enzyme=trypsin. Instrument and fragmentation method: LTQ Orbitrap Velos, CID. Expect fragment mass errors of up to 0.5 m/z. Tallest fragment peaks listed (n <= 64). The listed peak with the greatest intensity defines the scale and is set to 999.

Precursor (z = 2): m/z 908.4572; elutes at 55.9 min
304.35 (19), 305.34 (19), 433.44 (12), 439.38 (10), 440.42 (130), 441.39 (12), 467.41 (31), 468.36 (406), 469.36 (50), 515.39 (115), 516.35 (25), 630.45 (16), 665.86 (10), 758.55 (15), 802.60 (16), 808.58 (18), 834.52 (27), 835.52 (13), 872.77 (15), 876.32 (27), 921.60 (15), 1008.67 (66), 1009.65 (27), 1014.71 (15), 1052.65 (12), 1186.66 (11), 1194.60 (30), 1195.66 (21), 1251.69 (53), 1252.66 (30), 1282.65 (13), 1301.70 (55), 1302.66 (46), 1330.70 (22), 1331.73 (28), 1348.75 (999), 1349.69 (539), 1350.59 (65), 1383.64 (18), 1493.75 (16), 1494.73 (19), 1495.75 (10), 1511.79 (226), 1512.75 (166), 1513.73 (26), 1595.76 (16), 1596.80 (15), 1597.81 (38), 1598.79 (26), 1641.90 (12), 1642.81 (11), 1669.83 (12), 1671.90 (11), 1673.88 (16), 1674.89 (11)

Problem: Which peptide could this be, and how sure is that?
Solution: {"(+304.21)-YPGGESYQDLVQR": "99%"}

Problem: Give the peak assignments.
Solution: 440.42 a1 | 468.36 b1 | 469.36 b1 isotope | 515.39 y4 | 516.35 y4 isotope | 630.45 y5 | 1008.67 y8 | 1009.65 y8 isotope | 1186.66 b8 | 1194.60 y10 | 1195.66 y10 isotope | 1251.69 y11 | 1252.66 y11 isotope | 1301.70 b9 | 1302.66 b9 isotope | 1330.70 y12-H2O | 1331.73 y12-NH3 | 1348.75 y12 | 1349.69 y12 isotope | 1641.90 b12 | 1642.81 b12 isotope

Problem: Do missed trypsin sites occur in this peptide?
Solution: Zero.

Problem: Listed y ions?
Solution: y4, y5, y8, y10, y11 and y12.

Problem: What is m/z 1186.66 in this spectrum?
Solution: Peak at m/z 1186.66, assigned b8: the first 8 residues (YPGGESYQ), charge 1+.

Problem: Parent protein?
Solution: 6-phosphofructo-2-kinase/fructose-2,6-bisphosphatase 2 (Pfkfb2, Q9JJH5, Rattus norvegicus), residues 363 to 375.